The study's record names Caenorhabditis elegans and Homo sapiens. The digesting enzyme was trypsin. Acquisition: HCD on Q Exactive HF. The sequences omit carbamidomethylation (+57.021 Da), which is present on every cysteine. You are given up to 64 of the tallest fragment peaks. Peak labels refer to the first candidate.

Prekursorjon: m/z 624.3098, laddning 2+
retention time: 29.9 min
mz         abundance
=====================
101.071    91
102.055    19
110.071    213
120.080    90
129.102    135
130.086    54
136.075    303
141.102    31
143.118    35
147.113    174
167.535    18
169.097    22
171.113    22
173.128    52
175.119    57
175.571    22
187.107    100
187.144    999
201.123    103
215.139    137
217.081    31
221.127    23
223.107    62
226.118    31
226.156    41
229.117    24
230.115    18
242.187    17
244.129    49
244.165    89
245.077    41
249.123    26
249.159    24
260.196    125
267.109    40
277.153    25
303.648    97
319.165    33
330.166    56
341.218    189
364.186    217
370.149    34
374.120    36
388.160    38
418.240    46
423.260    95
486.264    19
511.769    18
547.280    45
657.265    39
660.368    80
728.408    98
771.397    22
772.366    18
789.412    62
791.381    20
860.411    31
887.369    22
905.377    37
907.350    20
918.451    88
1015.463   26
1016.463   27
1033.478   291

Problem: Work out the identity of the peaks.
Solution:
147.113 → y1 +K
418.240 → y3 +RD
547.280 → y4 +E
660.368 → y5 +L
789.412 → y6 +E
918.451 → y7 +E
1033.478 → y8 +D
215.139 → b2 +TI
330.166 → b3 +D
129.102 → y1-H2O
130.086 → y1-NH3
244.129 → y2-H2O
771.397 → y6-H2O
1015.463 → y8-H2O
1016.463 → y8-NH3
187.144 → a2
201.123 → internal ID-CO
217.081 → internal DE-CO
229.117 → internal ID
245.077 → internal DE
374.120 → internal DEE
102.055 → immonium E

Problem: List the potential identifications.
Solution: TIDEELERDK [0.99]

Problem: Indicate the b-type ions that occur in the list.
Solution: b2 and b3.

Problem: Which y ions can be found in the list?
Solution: y1, y3, y4, y5, y6, y7 and y8.

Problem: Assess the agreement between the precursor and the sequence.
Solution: The calculated value is m/z 624.3093, and the resulting error is +0.8 ppm.

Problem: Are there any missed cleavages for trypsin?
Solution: 1 missed, following R8.